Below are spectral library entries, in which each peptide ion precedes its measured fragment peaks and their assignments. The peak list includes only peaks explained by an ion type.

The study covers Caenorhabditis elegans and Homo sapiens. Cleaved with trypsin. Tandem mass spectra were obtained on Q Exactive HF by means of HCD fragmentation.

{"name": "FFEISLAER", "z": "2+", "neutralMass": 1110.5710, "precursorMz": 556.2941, "masses": [964.509, 817.442, 799.427, 688.400, 575.315, 558.294, 488.285, 424.184, 401.204, 396.191, 375.198, 358.171, 330.166, 312.155, 304.161, 295.144, 287.134, 277.118, 272.161, 267.149, 249.124, 243.133, 225.123, 215.139, 201.088, 175.119, 158.092, 120.081, 112.087, 102.055, 86.097, 84.045], "heights": [77, 339, 42, 223, 240, 13, 44, 61, 18, 11, 60, 38, 18, 26, 16, 200, 30, 88, 15, 552, 48, 11, 10, 38, 21, 147, 24, 999, 11, 22, 159, 32], "ann": ["y8", "y7", "y7-H2O", "y6", "y5", "y5-NH3", "y4", "b3", "int SLAE", "a3", "y3", "y3-NH3", "int EIS", "int EIS-H2O", "y2", "b2", "y2-NH3", "int FE", "int SLA", "a2", "int FE-CO", "int EI", "int EI-H2O", "int EI-CO", "int AE", "y1", "y1-NH3", "immonium F", "immonium R-NH3", "immonium E", "immonium L/I", "immonium E-H2O"]}
Confidence in the match: 99%

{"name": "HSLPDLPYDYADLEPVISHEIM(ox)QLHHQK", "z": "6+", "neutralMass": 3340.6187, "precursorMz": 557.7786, "masses": [1038.480, 923.468, 873.462, 856.944, 848.422, 824.952, 790.428, 758.885, 749.880, 726.883, 702.345, 670.342, 663.348, 662.362, 658.834, 645.339, 635.353, 626.829, 610.246, 571.633, 550.259, 549.288, 539.209, 532.254, 467.222, 465.161, 462.236, 412.229, 376.149, 354.139, 350.134, 338.182, 332.177, 326.172, 320.171, 279.097, 275.172, 275.122, 266.125, 261.124, 258.144, 257.161, 251.103, 243.134, 235.108, 233.128, 229.119], "heights": [230, 101, 93, 183, 168, 91, 98, 453, 96, 147, 347, 194, 771, 105, 187, 327, 175, 83, 101, 278, 887, 216, 131, 179, 176, 78, 74, 308, 999, 159, 199, 611, 82, 128, 165, 190, 130, 63, 131, 131, 137, 95, 321, 73, 112, 240, 101], "ann": ["b9", "b8", "y7-CH4SO", "y14++", "y14-NH3++", "y14-CH4SO++", "y6", "y12++", "y12-H2O++", "y12-CH4SO++", "y11++", "y11-CH4SO++", "b6", "y5", "y10++", "b6-H2O", "a6", "y10-CH4SO++", "int PYDYA", "y14+++", "b5", "y4", "int PYDY", "b5-H2O", "int ISHE", "int DYAD", "b8++", "y3", "int PYD", "int SHE", "int DYA", "b3", "b6++", "int LPD", "b3-H2O", "int YD", "y2", "int HH", "int HQ", "int PY", "y2-NH3", "y2-H2O", "int YD-CO", "int LE", "int YA", "int PY-CO", "int DL"]}
Confidence in the match: 99%